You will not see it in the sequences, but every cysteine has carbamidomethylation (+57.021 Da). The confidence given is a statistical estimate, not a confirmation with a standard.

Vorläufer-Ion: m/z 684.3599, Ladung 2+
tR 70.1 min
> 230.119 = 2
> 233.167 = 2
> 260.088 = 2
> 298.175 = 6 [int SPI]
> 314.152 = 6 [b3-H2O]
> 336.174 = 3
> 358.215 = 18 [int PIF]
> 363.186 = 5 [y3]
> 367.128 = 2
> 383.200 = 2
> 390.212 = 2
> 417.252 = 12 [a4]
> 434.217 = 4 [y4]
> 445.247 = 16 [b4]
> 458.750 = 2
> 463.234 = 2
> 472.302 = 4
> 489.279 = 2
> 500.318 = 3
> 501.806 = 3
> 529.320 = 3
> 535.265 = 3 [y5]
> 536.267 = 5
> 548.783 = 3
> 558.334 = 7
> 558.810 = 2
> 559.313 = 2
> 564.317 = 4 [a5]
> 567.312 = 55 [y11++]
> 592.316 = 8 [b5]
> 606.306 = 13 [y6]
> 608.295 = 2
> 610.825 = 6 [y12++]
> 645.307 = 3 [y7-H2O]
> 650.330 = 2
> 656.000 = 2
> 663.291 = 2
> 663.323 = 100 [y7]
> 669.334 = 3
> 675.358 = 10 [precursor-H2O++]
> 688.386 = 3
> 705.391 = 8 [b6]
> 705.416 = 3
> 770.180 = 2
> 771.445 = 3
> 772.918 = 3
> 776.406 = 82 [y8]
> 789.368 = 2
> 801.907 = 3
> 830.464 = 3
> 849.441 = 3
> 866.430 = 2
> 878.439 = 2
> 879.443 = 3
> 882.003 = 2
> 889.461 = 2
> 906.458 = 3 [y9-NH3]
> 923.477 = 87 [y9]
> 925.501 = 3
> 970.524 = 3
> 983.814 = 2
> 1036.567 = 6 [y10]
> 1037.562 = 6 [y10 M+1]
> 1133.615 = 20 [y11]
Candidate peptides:
  FSPIFLGATAGMR (confidence 99%)
Calculated mass: 1366.7067 Da | Precursor mass error: -1.1 ppm | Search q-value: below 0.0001 | Precursor neutral mass: 1366.705 Da

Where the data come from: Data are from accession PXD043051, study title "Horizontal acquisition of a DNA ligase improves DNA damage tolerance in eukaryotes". Organism(s): Adineta vaga. Soluble protein extraction by Dounce lysis, dialysis, FASP tryptic digestion, nanoUHPLC (C18 25 cm) on timsTOF Pro (Bruker) nanoLC-MS/MS. The sample: material: whole animal soluble protein extract. Proteins were subjected to digestion with trypsin. Recorded on timsTOF Pro.